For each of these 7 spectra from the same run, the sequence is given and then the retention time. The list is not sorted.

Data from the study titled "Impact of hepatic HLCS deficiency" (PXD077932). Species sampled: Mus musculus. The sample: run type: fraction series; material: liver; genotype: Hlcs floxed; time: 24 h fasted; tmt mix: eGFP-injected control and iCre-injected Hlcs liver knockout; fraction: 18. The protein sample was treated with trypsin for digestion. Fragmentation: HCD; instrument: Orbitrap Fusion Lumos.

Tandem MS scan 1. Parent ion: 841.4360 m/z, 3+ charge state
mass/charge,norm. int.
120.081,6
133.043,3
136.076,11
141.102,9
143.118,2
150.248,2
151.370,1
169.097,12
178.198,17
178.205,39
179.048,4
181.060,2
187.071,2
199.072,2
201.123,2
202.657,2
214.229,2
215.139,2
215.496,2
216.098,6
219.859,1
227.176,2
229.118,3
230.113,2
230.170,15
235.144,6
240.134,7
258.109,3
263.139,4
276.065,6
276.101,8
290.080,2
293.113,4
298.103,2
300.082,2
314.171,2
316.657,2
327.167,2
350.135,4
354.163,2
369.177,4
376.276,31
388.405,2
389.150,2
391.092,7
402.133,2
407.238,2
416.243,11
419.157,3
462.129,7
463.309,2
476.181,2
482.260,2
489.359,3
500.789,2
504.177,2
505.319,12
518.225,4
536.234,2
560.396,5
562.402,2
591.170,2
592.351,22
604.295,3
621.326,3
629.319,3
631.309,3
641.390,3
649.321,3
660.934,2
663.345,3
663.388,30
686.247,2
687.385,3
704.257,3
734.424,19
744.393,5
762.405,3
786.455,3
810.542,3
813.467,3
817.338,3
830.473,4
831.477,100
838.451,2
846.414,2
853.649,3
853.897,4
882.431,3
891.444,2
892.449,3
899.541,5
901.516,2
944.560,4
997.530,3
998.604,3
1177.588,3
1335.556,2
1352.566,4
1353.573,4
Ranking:
1) VYEGSILEADC(+57.02)DILIPAASEK(+229.16), 99%
Identified fragments: 376.276: y1 +K(+229.16); 505.319: y2 +E; 592.351: y3 +S; 663.388: y4 +A; 734.424: y5 +A; 831.477: y6 +P; 416.243: y6++; 944.560: y7 +I; 263.139: b2 +VY; 536.234: b5 +EGS; 649.321: b6 +I; 762.405: b7 +L; 891.444: b8 +E; 1352.566: b12; 813.467: y6-H2O; 407.238: y6-H2O++; 518.225: b5-H2O; 631.309: b6-H2O; 744.393: b7-H2O; 235.144: a2; 621.326: a6; 141.102: int. PA-CO; 169.097: int. PA; 187.071: int. EG; 201.123: int. SI; 227.176: int. IL; 229.118: int. DI; 230.113: int. AAS; 240.134: int. PAA; 276.065: int. DC(+57.02); 293.113: int. YE; 314.171: int. LEA; 327.167: int. PAAS; 350.135: int. YEG; 389.150: int. C(+57.02)DI; 391.092: int. DC(+57.02)D; 462.129: int. ADC(+57.02)D; 504.177: int. DC(+57.02)DI; 133.043: imm C(cam); 136.076: imm Y; 230.170: whole tag; 1353.573: b12 isotope
RT (min): 80.9

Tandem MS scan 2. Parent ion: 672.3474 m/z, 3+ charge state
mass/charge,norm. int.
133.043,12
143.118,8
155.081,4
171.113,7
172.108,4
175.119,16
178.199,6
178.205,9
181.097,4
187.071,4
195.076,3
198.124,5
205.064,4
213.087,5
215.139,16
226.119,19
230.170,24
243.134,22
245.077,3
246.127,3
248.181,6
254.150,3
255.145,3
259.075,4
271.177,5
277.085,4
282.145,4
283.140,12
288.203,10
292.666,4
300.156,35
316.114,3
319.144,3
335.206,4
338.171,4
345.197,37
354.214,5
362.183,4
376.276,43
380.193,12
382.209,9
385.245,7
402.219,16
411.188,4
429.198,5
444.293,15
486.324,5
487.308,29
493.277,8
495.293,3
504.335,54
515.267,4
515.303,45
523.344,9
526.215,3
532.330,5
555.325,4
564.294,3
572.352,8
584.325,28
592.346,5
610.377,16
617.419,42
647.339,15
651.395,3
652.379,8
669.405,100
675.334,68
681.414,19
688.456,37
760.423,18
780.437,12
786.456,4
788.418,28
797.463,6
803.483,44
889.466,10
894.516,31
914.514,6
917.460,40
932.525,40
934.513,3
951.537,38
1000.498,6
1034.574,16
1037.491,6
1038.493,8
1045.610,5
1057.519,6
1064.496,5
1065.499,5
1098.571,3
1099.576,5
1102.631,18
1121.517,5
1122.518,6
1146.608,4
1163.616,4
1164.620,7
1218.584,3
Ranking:
1) (+229.16)-N(+0.98)GIC(+57.02)LEM(+15.99)GPQPQGVLR, 99%
Identified fragments: 175.119: y1 +R; 288.203: y2 +L; 444.293: y4 +GV; 572.352: y5 +Q; 669.405: y6 +P; 335.206: y6++; 797.463: y7 +Q; 894.516: y8 +P; 951.537: y9 +G; 1098.571: y10 +M(+15.99); 345.197: b1 +(+229.16)-N(+0.98); 402.219: b2 +G; 515.303: b3 +I; 675.334: b4 +C(+57.02); 788.418: b5 +L; 917.460: b6 +E; 1064.496: b7 +M(+15.99); 1121.517: b8 +G; 271.177: y2-NH3; 555.325: y5-NH3; 652.379: y6-NH3; 780.437: y7-NH3; 934.513: y9-NH3; 1034.574: y10-CH4SO; 1163.616: y11-CH4SO; 1000.498: b7-CH4SO; 1057.519: b8-CH4SO; 487.308: a3; 647.339: a4; 760.423: a5; 889.466: a6; 283.140: int. GPQ; 380.193: int. GPQP; 382.209: int. PQGV; 495.293: int. PQGVL; 133.043: imm C(cam); 230.170: whole tag; 1065.499: b7 isotope; 1122.518: b8 isotope
RT (min): 56.9

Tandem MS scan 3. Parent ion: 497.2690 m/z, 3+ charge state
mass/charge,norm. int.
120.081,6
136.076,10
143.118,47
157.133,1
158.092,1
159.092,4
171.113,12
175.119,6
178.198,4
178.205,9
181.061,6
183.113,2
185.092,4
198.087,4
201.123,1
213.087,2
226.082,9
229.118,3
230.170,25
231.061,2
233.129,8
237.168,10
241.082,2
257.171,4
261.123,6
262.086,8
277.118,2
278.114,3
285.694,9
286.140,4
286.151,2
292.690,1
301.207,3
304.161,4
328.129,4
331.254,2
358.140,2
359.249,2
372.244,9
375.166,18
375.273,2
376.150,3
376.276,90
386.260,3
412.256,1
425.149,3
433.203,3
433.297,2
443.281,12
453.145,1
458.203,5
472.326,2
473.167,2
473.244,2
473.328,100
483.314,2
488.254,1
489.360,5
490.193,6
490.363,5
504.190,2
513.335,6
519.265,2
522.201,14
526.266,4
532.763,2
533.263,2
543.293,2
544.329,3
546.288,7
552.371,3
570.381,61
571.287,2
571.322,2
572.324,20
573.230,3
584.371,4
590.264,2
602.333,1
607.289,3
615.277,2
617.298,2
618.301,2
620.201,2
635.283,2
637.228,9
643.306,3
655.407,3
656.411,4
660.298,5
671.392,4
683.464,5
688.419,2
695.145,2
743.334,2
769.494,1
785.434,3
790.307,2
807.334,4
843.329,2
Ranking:
1) GLDPYNM(+15.99)LPPK(+229.16), 99%
Identified fragments: 376.276: y1 +K(+229.16); 473.328: y2 +P; 237.168: y2++; 570.381: y3 +P; 285.694: y3++; 683.464: y4 +L; 171.113: b2 +GL; 286.140: b3 +D; 660.298: b6 +PYN; 807.334: b7 +M(+15.99); 359.249: y1-NH3; 552.371: y3-H2O; 743.334: b7-CH4SO; 790.307: b7-NH3; 143.118: a2; 185.092: int. DP-CO; 201.123: int. LD-CO; 213.087: int. DP; 229.118: int. LD; 233.129: int. PY-CO; 261.123: int. PY; 262.086: int. NM(+15.99); 278.114: int. YN; 375.166: int. PYN; 376.150: int. DPY; 425.149: int. YNM(+15.99); 490.193: int. DPYN; 522.201: int. PYNM(+15.99); 635.283: int. PYNM(+15.99)L; 136.076: imm Y; 230.170: whole tag
RT (min): 52.6

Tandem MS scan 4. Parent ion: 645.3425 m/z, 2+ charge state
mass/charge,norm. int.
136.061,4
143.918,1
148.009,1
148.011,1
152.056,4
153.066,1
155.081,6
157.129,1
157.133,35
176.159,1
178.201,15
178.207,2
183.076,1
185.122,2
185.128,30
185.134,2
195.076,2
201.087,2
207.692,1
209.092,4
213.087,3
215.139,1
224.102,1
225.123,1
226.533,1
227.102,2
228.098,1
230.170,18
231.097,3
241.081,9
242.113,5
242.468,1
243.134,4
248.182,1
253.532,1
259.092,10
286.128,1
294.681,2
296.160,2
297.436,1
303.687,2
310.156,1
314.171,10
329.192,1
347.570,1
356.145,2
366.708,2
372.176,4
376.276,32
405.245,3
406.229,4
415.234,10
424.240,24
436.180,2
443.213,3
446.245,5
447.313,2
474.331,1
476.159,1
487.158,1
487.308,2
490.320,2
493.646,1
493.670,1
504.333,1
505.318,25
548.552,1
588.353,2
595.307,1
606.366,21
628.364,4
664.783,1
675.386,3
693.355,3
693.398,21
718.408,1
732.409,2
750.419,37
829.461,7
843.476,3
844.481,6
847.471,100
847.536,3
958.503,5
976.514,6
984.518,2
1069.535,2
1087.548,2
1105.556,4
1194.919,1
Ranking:
1) ALEEPGSTEK(+229.16), 99%
Identified fragments: 376.276: y1 +K(+229.16); 505.318: y2 +E; 606.366: y3 +T; 693.398: y4 +S; 750.419: y5 +G; 847.471: y6 +P; 424.240: y6++; 976.514: y7 +E; 1105.556: y8 +E; 185.128: b2 +AL; 314.171: b3 +E; 443.213: b4 +E; 487.308: y2-H2O; 588.353: y3-H2O; 675.386: y4-H2O; 732.409: y5-H2O; 366.708: y5-H2O++; 829.461: y6-H2O; 415.234: y6-H2O++; 958.503: y7-H2O; 1087.548: y8-H2O; 296.160: b3-H2O; 157.133: a2; 155.081: int. PG; 209.092: int. EP-H2O; 213.087: int. TE-H2O; 215.139: int. LE-CO; 224.102: int. PGS-H2O; 225.123: int. LE-H2O; 227.102: int. EP; 231.097: int. TE; 241.081: int. EE-H2O; 242.113: int. PGS; 243.134: int. LE; 259.092: int. EE; 356.145: int. EEP; 372.176: int. LEE; 230.170: whole tag
RT (min): 27.1

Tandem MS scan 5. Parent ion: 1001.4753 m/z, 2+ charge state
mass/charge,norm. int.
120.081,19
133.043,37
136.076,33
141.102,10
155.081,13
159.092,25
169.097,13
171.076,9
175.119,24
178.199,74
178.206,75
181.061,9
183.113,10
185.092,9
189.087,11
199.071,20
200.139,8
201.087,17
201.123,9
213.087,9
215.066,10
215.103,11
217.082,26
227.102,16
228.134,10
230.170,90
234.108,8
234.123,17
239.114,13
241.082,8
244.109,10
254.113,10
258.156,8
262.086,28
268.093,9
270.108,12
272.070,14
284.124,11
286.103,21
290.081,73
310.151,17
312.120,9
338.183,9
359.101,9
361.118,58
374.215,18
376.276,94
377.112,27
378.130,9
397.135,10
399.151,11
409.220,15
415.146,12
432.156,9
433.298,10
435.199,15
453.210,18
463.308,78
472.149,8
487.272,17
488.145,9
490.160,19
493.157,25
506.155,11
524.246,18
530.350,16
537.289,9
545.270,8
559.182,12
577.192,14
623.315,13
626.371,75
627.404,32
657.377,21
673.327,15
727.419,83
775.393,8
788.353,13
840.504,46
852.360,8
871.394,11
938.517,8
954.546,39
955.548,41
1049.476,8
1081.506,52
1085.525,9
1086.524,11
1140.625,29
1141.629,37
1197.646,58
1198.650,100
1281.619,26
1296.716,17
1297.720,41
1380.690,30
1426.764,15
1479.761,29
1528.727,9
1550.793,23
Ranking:
1) SEC(+57.02)EAEVGWNLTYSK(+229.16), 99%
Identified fragments: 376.276: y1 +K(+229.16); 463.308: y2 +S; 626.371: y3 +Y; 727.419: y4 +T; 840.504: y5 +L; 954.546: y6 +N; 1140.625: y7 +W; 1197.646: y8 +G; 1296.716: y9 +V; 217.082: b2 +SE; 377.112: b3 +C(+57.02); 506.155: b4 +E; 577.192: b5 +A; 1479.761: y11-NH3; 199.071: b2-H2O; 359.101: b3-H2O; 488.145: b4-H2O; 559.182: b5-H2O; 189.087: a2; 361.118: int. C(+57.02)EA; 490.160: int. EC(+57.02)EA; 133.043: imm C(cam); 136.076: imm Y; 159.092: imm W; 230.170: whole tag; 955.548: y6 isotope; 1141.629: y7 isotope
RT (min): 63.8

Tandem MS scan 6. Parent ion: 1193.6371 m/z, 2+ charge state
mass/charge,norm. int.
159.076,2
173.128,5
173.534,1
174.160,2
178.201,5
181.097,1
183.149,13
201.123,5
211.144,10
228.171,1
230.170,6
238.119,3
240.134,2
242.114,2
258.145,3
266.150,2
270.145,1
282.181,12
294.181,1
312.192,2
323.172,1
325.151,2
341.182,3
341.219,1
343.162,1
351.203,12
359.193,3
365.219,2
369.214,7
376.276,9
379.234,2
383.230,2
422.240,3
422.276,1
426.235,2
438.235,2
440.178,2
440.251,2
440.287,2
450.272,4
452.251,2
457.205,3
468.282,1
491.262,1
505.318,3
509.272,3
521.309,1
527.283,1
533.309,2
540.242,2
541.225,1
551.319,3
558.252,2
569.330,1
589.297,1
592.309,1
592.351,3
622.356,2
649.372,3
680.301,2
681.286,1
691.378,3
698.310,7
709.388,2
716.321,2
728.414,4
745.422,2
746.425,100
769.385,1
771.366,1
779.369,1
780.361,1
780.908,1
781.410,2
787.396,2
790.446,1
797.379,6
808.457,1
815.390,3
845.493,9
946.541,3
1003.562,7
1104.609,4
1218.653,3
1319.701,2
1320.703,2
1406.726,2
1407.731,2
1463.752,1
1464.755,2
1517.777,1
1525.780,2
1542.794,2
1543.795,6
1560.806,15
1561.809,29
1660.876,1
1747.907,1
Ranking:
1) TVGTPIASVPGSTNTGTVPGSEK(+229.16), 99%
Identified fragments: 376.276: y1 +K(+229.16); 505.318: y2 +E; 592.351: y3 +S; 649.372: y4 +G; 746.425: y5 +P; 845.493: y6 +V; 946.541: y7 +T; 1003.562: y8 +G; 1104.609: y9 +T; 1218.653: y10 +N; 1319.701: y11 +T; 1406.726: y12 +S; 1463.752: y13 +G; 1560.806: y14 +P; 780.908: y14++; 201.123: b2 +TV; 258.145: b3 +G; 359.193: b4 +T; 569.330: b6 +PI; 728.414: y5-H2O; 1542.794: y14-H2O; 240.134: b3-H2O; 341.182: b4-H2O; 438.235: b5-H2O; 551.319: b6-H2O; 622.356: b7-H2O; 709.388: b8-H2O; 808.457: b9-H2O; 173.128: a2; 159.076: int. GT; 183.149: int. PI-CO; 211.144: int. PI; 242.114: int. PGS; 282.181: int. PIA; 294.181: int. TPI-H2O; 312.192: int. TPI; 343.162: int. PGST; 369.214: int. GTPI; 383.230: int. TPIA; 457.205: int. PGSTN; 468.282: int. PIASV; 558.252: int. PGSTNT; 230.170: whole tag; 781.410: y14++ isotope; 1320.703: y11 isotope; 1407.731: y12 isotope; 1464.755: y13 isotope; 1561.809: y14 isotope
RT (min): 50.5

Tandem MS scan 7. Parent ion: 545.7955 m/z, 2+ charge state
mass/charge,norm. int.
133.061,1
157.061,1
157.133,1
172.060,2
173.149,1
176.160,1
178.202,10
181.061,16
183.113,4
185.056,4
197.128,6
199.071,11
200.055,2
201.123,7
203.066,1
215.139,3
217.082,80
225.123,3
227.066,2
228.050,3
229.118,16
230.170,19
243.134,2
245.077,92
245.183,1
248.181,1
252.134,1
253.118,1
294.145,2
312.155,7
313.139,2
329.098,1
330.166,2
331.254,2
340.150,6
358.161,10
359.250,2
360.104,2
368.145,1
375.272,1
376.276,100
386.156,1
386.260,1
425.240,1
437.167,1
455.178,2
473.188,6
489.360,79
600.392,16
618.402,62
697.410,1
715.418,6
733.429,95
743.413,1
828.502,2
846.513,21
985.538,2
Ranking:
1) DELDELK(+229.16), 99%
Identified fragments: 376.276: y1 +K(+229.16); 489.360: y2 +L; 618.402: y3 +E; 733.429: y4 +D; 846.513: y5 +L; 245.077: b2 +DE; 358.161: b3 +L; 473.188: b4 +D; 359.250: y1-NH3; 600.392: y3-H2O; 715.418: y4-H2O; 828.502: y5-H2O; 227.066: b2-H2O; 340.150: b3-H2O; 455.178: b4-H2O; 217.082: a2; 330.166: a3; 201.123: int. LD-CO; 215.139: int. EL-CO; 225.123: int. EL-H2O; 229.118: int. LD; 243.134: int. EL; 230.170: whole tag
RT (min): 50.0